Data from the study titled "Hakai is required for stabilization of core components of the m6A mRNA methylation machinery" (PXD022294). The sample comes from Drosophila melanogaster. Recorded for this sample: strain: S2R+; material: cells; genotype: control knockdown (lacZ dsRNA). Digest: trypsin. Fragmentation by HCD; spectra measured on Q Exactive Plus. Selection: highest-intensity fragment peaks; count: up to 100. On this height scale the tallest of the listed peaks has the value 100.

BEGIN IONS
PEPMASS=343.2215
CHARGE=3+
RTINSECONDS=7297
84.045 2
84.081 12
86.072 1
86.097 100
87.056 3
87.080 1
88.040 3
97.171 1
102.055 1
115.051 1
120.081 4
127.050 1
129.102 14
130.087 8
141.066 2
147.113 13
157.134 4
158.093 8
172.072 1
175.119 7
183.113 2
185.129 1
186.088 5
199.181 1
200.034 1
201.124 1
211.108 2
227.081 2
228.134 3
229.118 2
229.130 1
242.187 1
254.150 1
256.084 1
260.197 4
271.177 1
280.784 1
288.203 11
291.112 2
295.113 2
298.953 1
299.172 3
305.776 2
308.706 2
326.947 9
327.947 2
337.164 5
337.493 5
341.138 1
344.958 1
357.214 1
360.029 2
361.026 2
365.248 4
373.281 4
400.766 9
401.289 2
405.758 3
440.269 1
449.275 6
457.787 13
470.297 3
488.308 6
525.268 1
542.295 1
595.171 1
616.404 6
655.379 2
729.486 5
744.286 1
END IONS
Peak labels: y1+ +K = 147.113, y2+ +L = 260.197, y3+ +L = 373.281, y4+ +D = 488.308, y5+ +K = 616.404, y5++ = 308.706, y6+ +L = 729.486, y6++ = 365.248, y7++ +A = 400.766, y8++ +N = 457.787, b2+ +IN = 228.134, b3+ +A = 299.172, b6+ +LKD = 655.379, y1-H2O+ = 129.102, y1-NH3+ = 130.087, y2-H2O+ = 242.187, y4-H2O+ = 470.297, y8-NH3++ = 449.275, b2-NH3+ = 211.108, a3+ = 271.177, internal AL-CO = 157.134, internal NA-CO = 158.093, internal AL = 185.129, internal NA = 186.088, internal DL-CO = 201.124, internal DL = 229.118, internal LKD = 357.214, imm K-NH3 = 84.081, imm L/I = 86.097, imm N = 87.056, imm D = 88.040
What it could be: {"INALKDLLK": "99%"}
Modified residues: none
Bond coverage: 8 of 8
Measured neutral mass: 1026.643 Da
Order not fixed by the main ion series: none